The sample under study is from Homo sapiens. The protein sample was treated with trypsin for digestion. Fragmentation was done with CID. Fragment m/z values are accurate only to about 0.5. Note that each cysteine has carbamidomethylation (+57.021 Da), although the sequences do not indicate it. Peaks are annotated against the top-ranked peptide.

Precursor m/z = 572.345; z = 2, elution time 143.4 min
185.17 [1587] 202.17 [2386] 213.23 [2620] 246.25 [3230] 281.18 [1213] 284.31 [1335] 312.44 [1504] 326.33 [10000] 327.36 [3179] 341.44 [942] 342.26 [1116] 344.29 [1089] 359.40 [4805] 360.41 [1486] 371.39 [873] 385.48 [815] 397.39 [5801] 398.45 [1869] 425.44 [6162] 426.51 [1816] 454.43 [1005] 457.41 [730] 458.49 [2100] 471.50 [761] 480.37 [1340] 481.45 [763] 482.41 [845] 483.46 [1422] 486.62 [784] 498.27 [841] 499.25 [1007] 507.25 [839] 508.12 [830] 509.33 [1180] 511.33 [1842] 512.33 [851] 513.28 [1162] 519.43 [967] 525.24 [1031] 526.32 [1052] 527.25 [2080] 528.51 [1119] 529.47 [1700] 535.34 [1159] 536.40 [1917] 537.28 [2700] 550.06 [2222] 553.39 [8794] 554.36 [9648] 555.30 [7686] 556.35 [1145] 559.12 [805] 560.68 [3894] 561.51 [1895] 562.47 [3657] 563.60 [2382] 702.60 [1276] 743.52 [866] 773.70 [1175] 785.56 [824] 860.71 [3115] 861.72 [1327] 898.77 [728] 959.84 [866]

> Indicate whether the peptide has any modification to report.
No.

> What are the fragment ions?
y2 at 246.25, y3 at 359.40, y4 at 458.49, y6 at 702.60, y7 at 773.70, y8 at 860.71, y9 at 959.84, y9++ at 480.37, b2 at 185.17, b3 at 284.31, b4 at 371.39, b8 at 785.56, b9 at 898.77, y3-H2O at 341.44, y9-H2O++ at 471.50, y3 isotope at 360.41, y8 isotope at 861.72

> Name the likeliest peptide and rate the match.
1. SPVSAMLVLVK (very strong, 99%)

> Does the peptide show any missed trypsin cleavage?
The peptide contains none.

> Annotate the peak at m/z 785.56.
Peak at m/z 785.56, assigned b8: the first 8 residues (SPVSAMLV), charge 1+.